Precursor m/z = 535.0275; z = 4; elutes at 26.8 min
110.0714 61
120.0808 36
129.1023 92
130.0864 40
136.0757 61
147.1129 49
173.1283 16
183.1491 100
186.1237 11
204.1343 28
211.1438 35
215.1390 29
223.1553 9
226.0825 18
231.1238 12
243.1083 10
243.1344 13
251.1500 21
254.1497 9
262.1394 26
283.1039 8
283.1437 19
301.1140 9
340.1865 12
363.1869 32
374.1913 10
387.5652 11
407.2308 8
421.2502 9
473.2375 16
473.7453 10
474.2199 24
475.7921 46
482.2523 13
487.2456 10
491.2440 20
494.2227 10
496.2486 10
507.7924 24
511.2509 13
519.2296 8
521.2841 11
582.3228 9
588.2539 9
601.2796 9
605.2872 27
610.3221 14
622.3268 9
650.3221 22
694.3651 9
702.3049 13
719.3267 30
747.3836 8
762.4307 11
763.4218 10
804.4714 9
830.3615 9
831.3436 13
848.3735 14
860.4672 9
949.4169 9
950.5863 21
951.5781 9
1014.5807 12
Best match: PLEGNVHLKSLTENNQTDK (0.99)
Modifications: none; Elemental formula: C90H149N27O33; Mass error: -0.1 ppm; Matched intensity: 62%; Backbone bonds with an ion: 14 of 18; Neutral mass: 2136.081 Da
Annotation:
- Imm-H, 110.0714
- y1-H2O, 129.1023
- y1-NH3, 130.0864
- y1, 147.1129
- a2, 183.1491
- b2, 211.1438
- internal LT, 215.1390
- internal HL-CO, 223.1553
- internal NQ, 243.1083
- internal LE, 243.1344
- internal HL, 251.1500
- y2, 262.1394
- internal EGN-H2O, 283.1039
- internal EGN, 301.1140
- b3, 340.1865
- y3, 363.1869
- b7++, 374.1913
- y4-H2O, 473.2375
- y4-NH3, 474.2199
- y4, 491.2440
- b5-NH3, 494.2227
- b5, 511.2509
- a6, 582.3228
- y5-NH3, 588.2539
- y5, 605.2872
- b6, 610.3221
- y6-NH3, 702.3049
- y6, 719.3267
- b7, 747.3836
- y7-H2O, 830.3615
- y7-NH3, 831.3436
- y7, 848.3735
- b8, 860.4672
- y8, 949.4169

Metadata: Experimental condition: run type: standard. These are HCD spectra. Sample: chemically synthesised peptides.